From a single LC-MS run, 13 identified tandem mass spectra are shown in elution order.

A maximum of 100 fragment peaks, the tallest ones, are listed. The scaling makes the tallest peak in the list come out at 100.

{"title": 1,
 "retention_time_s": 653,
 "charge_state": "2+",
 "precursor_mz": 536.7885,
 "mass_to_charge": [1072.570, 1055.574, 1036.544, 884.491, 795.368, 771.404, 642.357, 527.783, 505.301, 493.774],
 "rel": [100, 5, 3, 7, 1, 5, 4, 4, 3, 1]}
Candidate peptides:
#1 STLEHGTSLK, probability 90%
Assignments: y5 = 505.301, y6 = 642.357, y7 = 771.404, y8 = 884.491, b8-H2O = 795.368, precursor-H2O++ = 527.783, precursor = 1072.570

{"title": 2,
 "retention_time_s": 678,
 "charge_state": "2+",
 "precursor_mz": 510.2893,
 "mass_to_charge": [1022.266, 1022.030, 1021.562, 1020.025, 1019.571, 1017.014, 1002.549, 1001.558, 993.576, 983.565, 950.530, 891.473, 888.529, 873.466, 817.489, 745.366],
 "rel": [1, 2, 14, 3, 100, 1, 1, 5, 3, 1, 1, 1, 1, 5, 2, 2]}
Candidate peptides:
#1 MAADRSLKK, probability 90%
Assignments: y7 = 817.489, y8 = 888.529, b7 = 745.366, b8 = 873.466, precursor = 1019.571

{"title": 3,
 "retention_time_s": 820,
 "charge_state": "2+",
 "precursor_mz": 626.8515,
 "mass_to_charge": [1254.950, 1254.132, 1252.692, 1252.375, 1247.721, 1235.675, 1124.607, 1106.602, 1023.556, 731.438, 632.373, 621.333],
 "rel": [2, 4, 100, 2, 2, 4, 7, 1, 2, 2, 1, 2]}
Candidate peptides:
#1 KTYEVSLREK, probability 90%
Assignments: y5 = 632.373, y6 = 731.438, y8 = 1023.556, y9 = 1124.607, b5 = 621.333, b9 = 1106.602, precursor = 1252.692

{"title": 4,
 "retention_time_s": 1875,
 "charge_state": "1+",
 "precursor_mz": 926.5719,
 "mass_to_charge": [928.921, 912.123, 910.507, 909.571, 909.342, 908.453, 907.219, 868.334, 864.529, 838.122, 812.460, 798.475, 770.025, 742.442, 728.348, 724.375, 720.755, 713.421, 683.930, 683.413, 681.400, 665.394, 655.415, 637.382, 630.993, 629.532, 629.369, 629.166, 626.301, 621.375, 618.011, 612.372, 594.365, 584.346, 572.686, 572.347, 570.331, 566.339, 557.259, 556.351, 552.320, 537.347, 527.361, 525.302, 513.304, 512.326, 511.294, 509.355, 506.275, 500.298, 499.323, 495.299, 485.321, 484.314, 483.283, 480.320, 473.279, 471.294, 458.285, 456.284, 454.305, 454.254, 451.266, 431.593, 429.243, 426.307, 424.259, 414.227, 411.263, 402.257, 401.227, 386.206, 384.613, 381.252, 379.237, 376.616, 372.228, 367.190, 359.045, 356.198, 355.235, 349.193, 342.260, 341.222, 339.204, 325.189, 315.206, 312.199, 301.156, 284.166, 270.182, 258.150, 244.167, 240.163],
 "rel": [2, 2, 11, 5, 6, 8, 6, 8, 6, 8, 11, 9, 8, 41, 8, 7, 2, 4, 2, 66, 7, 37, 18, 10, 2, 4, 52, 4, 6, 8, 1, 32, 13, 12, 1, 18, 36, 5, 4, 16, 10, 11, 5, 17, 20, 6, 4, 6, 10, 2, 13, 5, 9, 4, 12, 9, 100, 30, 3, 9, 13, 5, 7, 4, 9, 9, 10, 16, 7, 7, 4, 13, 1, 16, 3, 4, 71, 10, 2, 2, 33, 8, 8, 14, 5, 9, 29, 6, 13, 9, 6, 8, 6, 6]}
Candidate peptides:
#1 ALLGVTGAPK, probability 99%
Assignments: y2 = 244.167, y3 = 315.206, y4 = 372.228, y5 = 473.279, y6 = 572.347, y7 = 629.369, y8 = 742.442, b4 = 355.235, b5 = 454.305, b7 = 612.372, b8 = 683.413, b6-H2O = 537.347, b7-H2O = 594.365, b8-H2O = 665.394, a5 = 426.307, a8 = 655.415, internal-GVT = 258.150, internal-LGV = 270.182

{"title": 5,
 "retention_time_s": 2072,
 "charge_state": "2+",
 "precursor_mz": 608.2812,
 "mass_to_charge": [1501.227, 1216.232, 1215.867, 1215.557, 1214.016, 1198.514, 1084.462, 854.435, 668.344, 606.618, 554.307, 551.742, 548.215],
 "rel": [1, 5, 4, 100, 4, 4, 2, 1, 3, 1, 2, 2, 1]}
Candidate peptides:
#1 [Gln->pyro-Glu]-QSYWNHREL, probability 90%
Assignments: y4 = 554.307, y5 = 668.344, y6 = 854.435, b4 = 548.215, b8 = 1084.462, precursor = 1215.557

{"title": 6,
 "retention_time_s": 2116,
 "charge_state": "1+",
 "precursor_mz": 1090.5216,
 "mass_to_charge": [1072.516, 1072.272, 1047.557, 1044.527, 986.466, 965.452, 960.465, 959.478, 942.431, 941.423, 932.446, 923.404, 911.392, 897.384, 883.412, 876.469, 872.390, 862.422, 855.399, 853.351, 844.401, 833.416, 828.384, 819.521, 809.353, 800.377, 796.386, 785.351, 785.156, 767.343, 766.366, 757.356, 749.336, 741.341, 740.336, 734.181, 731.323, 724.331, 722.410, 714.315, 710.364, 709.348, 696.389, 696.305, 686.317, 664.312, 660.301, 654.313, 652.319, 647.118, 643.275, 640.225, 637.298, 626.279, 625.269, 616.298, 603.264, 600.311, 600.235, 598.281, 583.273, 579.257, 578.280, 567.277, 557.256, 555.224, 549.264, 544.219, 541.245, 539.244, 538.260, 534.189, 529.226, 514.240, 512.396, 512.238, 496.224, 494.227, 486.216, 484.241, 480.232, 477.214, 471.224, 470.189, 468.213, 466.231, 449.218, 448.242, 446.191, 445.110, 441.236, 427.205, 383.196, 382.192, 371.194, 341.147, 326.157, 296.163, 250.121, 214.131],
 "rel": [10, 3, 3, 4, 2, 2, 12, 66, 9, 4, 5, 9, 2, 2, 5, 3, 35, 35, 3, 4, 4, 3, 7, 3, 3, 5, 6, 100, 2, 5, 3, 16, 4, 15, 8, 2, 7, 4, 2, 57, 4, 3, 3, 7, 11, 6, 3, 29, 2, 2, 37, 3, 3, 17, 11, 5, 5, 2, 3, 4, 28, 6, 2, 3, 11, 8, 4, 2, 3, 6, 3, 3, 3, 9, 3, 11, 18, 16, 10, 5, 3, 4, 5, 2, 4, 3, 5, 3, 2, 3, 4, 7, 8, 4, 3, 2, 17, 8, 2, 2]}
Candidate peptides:
#1 MPPTSEAASSL, probability 99%
Assignments: y5 = 448.242, y7 = 664.312, y9 = 862.422, y10 = 959.478, b3 = 326.157, b4 = 427.205, b5 = 514.240, b6 = 643.275, b7 = 714.315, b8 = 785.351, b9 = 872.390, y9-H2O = 844.401, b5-H2O = 496.224, b6-H2O = 625.269, b7-H2O = 696.305, b8-H2O = 767.343, b10-H2O = 941.423, a7 = 686.317, a8 = 757.356, precursor-H2O = 1072.516, internal-PPT = 296.163, internal-PPTS = 383.196, internal-PTSEA = 486.216, internal-PPTSE = 512.238, internal-PTSEAA = 557.256, internal-PPTSEA = 583.273, y10 isotope = 960.465

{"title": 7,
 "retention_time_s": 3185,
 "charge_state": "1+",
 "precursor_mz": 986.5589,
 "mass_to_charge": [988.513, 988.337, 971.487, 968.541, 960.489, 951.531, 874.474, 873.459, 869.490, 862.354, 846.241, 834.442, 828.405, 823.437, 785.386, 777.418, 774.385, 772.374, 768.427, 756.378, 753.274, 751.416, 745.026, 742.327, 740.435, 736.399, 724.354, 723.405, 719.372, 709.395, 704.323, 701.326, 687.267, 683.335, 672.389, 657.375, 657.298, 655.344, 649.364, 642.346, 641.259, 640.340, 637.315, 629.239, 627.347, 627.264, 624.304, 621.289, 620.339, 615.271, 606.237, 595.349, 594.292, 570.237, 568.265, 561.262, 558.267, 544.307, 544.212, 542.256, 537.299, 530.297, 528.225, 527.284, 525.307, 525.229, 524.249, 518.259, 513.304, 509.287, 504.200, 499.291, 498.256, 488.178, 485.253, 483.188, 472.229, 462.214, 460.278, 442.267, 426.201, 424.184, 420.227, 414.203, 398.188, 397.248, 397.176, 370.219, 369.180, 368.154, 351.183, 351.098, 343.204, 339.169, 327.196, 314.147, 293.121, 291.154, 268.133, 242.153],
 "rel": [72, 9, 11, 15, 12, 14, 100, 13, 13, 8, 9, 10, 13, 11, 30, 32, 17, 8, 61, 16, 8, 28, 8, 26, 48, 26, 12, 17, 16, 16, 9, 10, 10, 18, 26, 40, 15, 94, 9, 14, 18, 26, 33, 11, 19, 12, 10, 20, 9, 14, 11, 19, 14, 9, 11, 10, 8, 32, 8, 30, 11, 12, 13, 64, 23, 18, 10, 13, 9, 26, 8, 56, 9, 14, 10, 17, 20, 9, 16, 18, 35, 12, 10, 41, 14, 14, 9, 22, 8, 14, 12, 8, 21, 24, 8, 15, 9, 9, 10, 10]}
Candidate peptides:
#1 LQDGLQITV, probability 98%
Assignments: y4 = 460.278, y8 = 873.459, b2 = 242.153, b4 = 414.203, b5 = 527.284, b6 = 655.344, b7 = 768.427, b8 = 869.490, y4-H2O = 442.267, b4-NH3 = 397.176, b5-H2O = 509.287, b6-H2O = 637.315, b7-NH3 = 751.416, a5 = 499.291, a6 = 627.347, a7 = 740.435, precursor-H2O = 968.541, internal-QIT = 343.204

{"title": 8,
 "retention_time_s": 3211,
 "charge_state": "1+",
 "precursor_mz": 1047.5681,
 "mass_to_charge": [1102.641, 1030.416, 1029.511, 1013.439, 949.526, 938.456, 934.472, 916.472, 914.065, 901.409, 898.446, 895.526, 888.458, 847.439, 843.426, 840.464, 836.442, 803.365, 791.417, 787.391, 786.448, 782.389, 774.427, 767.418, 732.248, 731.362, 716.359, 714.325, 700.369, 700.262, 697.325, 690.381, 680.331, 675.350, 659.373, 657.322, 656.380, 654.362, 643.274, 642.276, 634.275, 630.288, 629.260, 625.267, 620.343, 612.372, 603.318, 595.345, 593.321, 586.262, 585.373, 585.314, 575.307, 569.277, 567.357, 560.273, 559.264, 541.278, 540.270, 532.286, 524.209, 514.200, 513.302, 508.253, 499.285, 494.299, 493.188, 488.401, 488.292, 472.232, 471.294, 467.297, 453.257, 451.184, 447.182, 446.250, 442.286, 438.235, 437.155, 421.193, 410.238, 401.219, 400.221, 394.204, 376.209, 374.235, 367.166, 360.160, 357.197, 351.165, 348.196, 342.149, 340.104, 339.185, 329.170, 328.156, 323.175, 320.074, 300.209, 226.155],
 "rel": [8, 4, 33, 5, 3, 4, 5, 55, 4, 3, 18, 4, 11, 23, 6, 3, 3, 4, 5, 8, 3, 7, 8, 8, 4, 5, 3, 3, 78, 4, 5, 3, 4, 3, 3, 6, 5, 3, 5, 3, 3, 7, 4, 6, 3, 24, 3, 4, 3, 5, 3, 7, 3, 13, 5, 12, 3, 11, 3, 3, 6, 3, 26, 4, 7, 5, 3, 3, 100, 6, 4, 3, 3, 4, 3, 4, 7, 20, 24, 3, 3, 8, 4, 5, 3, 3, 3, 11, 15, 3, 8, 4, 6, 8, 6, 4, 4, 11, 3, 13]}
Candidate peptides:
#1 ISFPDPKML, probability 99%
Assignments: y4 = 488.292, y5 = 603.318, y6 = 700.369, y7 = 847.439, y8 = 934.472, b3 = 348.196, b5 = 560.273, b6 = 657.322, b8 = 916.472, y5-H2O = 585.314, b7-H2O = 767.418, b8-H2O = 898.446, a8 = 888.458, internal-PK = 226.155, internal-PKM = 357.197, internal-FPD = 360.160, internal-PDPK = 438.235, internal-SFPD = 447.182, internal-PDPKM = 569.277

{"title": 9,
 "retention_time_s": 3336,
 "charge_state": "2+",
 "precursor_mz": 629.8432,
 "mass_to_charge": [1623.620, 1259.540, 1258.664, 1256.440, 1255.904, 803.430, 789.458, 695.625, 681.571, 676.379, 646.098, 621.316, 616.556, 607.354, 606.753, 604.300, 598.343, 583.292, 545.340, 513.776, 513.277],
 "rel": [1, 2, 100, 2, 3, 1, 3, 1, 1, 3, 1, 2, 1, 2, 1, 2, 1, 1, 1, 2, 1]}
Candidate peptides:
#1 [Gln->pyro-Glu]-QLMNLMLREK, probability 90%
Assignments: y4 = 545.340, y5 = 676.379, y6 = 789.458, b5 = 583.292, precursor-NH3++ = 621.316, precursor = 1258.664

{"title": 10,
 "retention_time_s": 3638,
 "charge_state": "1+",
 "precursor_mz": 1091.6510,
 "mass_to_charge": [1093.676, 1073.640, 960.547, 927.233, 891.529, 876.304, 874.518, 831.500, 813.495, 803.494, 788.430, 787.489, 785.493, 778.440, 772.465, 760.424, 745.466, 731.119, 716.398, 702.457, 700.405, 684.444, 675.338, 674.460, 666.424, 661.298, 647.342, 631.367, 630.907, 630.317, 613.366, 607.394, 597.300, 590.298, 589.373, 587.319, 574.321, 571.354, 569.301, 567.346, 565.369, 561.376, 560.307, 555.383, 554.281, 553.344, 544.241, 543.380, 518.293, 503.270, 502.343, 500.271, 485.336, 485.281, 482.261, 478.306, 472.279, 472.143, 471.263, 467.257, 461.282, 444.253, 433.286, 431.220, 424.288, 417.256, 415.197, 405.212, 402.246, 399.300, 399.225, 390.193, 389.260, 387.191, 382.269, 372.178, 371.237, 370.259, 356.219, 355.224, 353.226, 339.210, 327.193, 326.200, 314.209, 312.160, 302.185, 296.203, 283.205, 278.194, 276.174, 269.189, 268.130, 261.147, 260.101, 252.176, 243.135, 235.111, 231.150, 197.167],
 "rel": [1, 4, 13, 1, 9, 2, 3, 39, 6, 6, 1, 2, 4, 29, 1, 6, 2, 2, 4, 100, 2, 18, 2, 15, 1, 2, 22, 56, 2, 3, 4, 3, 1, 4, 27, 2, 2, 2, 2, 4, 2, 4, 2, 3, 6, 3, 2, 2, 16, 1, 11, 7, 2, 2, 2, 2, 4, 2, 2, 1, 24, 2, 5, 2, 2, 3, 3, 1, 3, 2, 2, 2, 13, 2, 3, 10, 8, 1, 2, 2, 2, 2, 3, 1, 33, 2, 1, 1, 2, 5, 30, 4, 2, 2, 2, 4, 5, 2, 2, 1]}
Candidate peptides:
#1 SLIFKLEEL, probability 99%
Assignments: y2 = 261.147, y3 = 390.193, y4 = 503.270, y5 = 631.367, y6 = 778.440, y7 = 891.529, b3 = 314.209, b4 = 461.282, b5 = 589.373, b6 = 702.457, b7 = 831.500, b8 = 960.547, y2-H2O = 243.135, y3-H2O = 372.178, y5-H2O = 613.366, y6-H2O = 760.424, b5-H2O = 571.354, b6-H2O = 684.444, b7-H2O = 813.495, a4 = 433.286, a5 = 561.376, a6 = 674.460, precursor-H2O = 1073.640, internal-FK = 276.174, internal-KLE-H2O = 353.226, internal-KLE = 371.237, internal-IFK = 389.260, internal-KLEE = 500.271, internal-LIFK = 502.343, internal-FKLE = 518.293

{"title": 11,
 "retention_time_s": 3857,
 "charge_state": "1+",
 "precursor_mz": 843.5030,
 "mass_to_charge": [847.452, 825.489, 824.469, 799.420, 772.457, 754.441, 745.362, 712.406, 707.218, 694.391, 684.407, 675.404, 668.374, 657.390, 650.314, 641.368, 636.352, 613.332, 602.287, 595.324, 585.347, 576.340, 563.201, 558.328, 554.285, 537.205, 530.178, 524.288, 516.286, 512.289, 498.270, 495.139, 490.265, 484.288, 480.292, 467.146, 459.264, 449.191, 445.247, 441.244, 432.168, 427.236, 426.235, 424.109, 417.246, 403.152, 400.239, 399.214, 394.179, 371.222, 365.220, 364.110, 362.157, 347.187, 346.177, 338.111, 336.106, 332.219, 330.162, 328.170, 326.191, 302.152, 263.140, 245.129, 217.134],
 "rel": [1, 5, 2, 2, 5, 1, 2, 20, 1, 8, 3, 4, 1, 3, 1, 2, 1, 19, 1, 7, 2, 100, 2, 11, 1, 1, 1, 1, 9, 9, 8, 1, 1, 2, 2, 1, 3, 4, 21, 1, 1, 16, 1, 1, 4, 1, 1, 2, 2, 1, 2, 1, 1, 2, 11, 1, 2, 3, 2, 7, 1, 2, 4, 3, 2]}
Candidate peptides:
#1 APVPFTVL, probability 99%
Assignments: y3 = 332.219, y5 = 576.340, y6 = 675.404, y7 = 772.457, b4 = 365.220, b5 = 512.289, b6 = 613.332, b7 = 712.406, y5-H2O = 558.328, y6-H2O = 657.390, y7-H2O = 754.441, b6-H2O = 595.324, b7-H2O = 694.391, a5 = 484.288, a6 = 585.347, a7 = 684.407, precursor-H2O = 825.489, internal-PF-CO = 217.134, internal-PF = 245.129, internal-PFT-H2O = 328.170, internal-PFT = 346.177, internal-PVPF = 441.244, internal-VPFT = 445.247, internal-PVPFTV = 641.368

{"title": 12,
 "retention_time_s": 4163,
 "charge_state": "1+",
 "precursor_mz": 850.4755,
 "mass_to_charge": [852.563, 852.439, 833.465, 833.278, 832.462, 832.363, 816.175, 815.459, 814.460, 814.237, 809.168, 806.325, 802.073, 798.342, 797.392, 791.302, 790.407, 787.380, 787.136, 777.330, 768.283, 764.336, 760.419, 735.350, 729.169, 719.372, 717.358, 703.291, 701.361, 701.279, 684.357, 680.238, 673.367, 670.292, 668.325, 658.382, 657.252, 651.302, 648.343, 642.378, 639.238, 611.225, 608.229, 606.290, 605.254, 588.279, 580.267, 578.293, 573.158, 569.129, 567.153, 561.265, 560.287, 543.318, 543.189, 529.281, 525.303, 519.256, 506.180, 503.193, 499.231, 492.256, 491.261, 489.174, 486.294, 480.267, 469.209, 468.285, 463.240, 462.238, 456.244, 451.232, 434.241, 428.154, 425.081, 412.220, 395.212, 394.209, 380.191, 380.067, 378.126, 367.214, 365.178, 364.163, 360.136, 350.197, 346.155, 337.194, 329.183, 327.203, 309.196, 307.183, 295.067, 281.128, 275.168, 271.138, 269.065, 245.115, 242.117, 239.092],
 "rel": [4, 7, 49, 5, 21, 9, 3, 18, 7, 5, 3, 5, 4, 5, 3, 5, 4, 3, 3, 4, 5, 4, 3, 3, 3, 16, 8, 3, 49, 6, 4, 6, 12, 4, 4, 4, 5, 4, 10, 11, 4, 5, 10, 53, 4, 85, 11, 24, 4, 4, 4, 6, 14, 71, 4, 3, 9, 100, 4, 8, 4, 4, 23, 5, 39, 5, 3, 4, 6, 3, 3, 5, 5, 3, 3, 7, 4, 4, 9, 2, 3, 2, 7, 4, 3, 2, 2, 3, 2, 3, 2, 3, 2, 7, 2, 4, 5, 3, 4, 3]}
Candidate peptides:
#1 [Gln->pyro-Glu]-QPVGPGSLL, probability 99%
Assignments: y5 = 486.294, y6 = 543.318, y7 = 642.378, b4 = 365.178, b5 = 462.238, b6 = 519.256, b7 = 606.290, b8 = 719.372, y5-H2O = 468.285, y6-H2O = 525.303, b7-H2O = 588.279, b8-H2O = 701.361, a5 = 434.241, a6 = 491.261, a7 = 578.293, precursor-H2O = 832.462, internal-PGS = 242.117, a6 isotope = 492.256

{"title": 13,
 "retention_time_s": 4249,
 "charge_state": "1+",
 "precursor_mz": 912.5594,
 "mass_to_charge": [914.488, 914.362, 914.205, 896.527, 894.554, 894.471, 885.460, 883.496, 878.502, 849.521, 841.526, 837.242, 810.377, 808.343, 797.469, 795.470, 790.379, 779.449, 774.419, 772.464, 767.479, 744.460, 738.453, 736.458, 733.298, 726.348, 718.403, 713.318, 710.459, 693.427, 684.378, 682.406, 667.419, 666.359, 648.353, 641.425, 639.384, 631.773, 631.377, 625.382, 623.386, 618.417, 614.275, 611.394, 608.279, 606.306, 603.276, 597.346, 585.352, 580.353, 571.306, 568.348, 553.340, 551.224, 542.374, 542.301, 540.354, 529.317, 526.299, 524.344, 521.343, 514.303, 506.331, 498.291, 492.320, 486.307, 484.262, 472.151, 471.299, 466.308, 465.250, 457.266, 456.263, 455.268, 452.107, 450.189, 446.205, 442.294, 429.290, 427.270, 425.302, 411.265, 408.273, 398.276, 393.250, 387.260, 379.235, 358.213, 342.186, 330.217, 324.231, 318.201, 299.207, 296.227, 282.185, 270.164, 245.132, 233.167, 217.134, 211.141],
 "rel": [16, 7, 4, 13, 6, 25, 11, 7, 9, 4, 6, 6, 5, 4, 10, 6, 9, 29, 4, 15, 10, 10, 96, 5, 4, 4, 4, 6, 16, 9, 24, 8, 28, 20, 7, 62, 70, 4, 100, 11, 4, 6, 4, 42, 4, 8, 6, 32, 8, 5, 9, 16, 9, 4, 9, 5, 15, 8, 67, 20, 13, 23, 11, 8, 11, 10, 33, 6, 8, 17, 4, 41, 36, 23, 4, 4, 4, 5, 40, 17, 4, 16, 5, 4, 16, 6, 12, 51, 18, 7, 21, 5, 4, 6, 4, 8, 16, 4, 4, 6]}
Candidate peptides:
#1 APLPFIVGV, probability 99%
Assignments: y4 = 387.260, y6 = 631.377, y7 = 744.460, y8 = 841.526, b3 = 282.185, b4 = 379.235, b5 = 526.299, b6 = 639.384, b7 = 738.453, b8 = 795.470, a6 = 611.394, a7 = 710.459, a8 = 767.479, precursor-H2O = 894.554, internal-LPF = 358.213, internal-PLPF = 455.268, internal-LPFI = 471.299, internal-PFIVG = 514.303, internal-PLPFI = 568.348, internal-PLPFIV = 667.419

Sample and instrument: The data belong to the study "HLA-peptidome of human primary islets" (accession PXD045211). The sample was taken from Homo sapiens. Islets lysed by bead beating in IGEPAL buffer; HLA-I complexes immunoprecipitated with W6/32 beads, peptides acid-eluted, 5 kDa filtered, C18 cleaned; nanoElute Aurora C18 60 min gradient on timsTOF SCP, DDA-PASEF. Conditions of this sample: material: pancreatic islets; clinical group: non-diabetic donor; treatment: none (untreated); extract: HLA class I-bound peptides (W6/32 immunoprecipitation). No protease was used to prepare these peptides. Tandem mass spectra were obtained on timsTOF SCP.